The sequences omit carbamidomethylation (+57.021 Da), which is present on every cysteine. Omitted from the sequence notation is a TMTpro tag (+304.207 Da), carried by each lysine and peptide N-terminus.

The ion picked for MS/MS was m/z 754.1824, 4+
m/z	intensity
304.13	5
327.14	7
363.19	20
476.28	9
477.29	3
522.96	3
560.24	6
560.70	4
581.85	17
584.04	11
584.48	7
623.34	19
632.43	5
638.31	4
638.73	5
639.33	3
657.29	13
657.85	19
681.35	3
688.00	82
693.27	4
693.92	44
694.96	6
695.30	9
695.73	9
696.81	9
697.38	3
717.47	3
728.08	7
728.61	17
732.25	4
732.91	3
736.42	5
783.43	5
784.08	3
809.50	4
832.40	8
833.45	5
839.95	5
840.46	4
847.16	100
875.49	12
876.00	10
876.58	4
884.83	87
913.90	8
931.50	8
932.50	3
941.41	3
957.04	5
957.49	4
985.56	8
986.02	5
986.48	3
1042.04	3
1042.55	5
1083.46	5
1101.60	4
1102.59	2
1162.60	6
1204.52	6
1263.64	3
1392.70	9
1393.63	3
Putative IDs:
#1 DKILTAEDALAYGLVDQIISTR - 90%
PTMs: only the fixed ones
Formula: C122[13C]14H227N29[15N]4O42
Theoretical neutral mass: 3012.6992 Da
Precursor error: +0.4 ppm
Protein: ATP-dependent Clp protease proteolytic subunit (clpP, A0A291Q7T0)
Measured neutral mass: 3012.700 Da
Order taken from the database: D1-A9, Q17-I18, S20-R22
Matched peaks:
mz,ion
363.19,y3 +STR
476.28,y4 +I
717.47,y6 +QI
832.40,y7 +D
931.50,y8 +V
522.96,y9(2+) +L
1101.60,y10 +G
783.43,b9(2+)
839.95,b10(2+) +L
875.49,b11(2+) +A
957.04,b12(2+) +Y
985.56,b13(2+) +G
1042.04,b14(2+) +L
477.29,y4 iso1
833.45,y7 iso1
932.50,y8 iso1
1102.59,y10 iso1

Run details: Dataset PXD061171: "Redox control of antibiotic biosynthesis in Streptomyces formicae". The sample analysed here came from Streptomyces formicae. Recorded for this sample: material: whole-cell biomass; medium: SFM agar; time: 5 days growth. The proteins had been digested by trypsin. Setup: Orbitrap Eclipse, CID. Fragment m/z values are accurate only to about 0.5.